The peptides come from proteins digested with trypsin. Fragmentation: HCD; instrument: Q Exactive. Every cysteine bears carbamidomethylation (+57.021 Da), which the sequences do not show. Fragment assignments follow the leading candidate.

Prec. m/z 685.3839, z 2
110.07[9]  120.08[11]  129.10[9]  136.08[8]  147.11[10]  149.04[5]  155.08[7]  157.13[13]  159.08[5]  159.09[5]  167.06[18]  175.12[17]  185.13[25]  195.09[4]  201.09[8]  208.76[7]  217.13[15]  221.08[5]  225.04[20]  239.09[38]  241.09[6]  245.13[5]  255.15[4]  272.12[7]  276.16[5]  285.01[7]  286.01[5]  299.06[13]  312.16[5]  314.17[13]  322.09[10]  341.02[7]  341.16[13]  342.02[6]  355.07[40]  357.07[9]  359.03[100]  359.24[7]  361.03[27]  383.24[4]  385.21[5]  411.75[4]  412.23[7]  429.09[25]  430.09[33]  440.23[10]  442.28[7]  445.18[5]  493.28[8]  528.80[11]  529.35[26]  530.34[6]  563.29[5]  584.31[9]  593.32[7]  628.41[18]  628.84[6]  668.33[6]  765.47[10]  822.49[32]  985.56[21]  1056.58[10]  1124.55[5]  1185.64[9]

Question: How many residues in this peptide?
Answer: 13 residues in total.

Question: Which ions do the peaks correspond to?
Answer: y8 at 822.49; y5 at 529.35; b2 at 185.13; y9 at 985.56; y6 at 628.41; y1 at 175.12; b3 at 314.17; a2 at 157.13; y10^2+ at 528.80; y7 at 765.47; y10 at 1056.58; imm. H at 110.07; y11-18^2+ at 584.31; y11 at 1185.64; y9^2+ at 493.28; imm. Y at 136.08; y3 at 359.24; int AEA at 272.12; y11^2+ at 593.32; y12^2+ at 628.84; b4 at 385.21; y8^2+ at 411.75; y7^2+ at 383.24

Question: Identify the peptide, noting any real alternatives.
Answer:
- LAEAYGHVGIAIR (very high, 99%)

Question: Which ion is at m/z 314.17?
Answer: What appears at m/z 314.17 is b3, namely the first 3 residues (LAE), charge 1+.

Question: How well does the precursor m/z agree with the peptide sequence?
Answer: Against the calculated m/z of 685.3830, the error is +1.4 ppm.

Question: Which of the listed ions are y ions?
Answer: y1, y3, y5, y6, y7, y8, y9, y10, y11 and y12.